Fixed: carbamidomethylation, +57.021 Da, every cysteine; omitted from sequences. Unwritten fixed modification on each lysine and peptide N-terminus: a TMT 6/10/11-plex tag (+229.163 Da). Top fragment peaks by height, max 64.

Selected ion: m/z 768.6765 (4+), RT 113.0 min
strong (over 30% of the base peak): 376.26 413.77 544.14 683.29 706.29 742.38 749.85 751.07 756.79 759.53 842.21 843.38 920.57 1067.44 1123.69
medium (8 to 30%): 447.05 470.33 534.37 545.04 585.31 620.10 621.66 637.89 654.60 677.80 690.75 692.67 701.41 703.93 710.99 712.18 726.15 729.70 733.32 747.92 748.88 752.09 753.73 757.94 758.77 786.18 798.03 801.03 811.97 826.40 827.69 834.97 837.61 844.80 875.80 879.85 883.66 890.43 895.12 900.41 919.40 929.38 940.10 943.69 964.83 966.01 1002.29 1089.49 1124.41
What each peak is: y1 376.26, y6²⁺ 413.77, y2 447.05, y7²⁺ 470.33, y9²⁺ 534.37, y3 544.14, y3 iso1 545.04, y12²⁺ 683.29, y6 826.40, y16²⁺ 890.43, y9 1067.44, b20²⁺ 1123.69
First choice: TLPGTPVFSYGDELGLQGALPGQPAK
Certainty: high, 90%
Molecular formula: C135[13C]8H225N31[15N]2O41 | Monoisotopic mass: 3070.6745 Da | Precursor error: +0.8 ppm | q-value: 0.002 | Protein match: Amino acid transporter heavy chain SLC3A2 (Slc3a2, P10852) | Residues: 353-378 | Protein's organism: Mus musculus | Measured neutral mass: 3070.677 Da | Termini: one end was not made by the enzyme

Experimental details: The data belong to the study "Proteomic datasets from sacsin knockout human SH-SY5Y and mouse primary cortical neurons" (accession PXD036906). Species sampled: Mus musculus. Proteolysis: trypsin. Note that fragmentation was by CID. Fragment masses are of low resolution, good to about 0.5 m/z.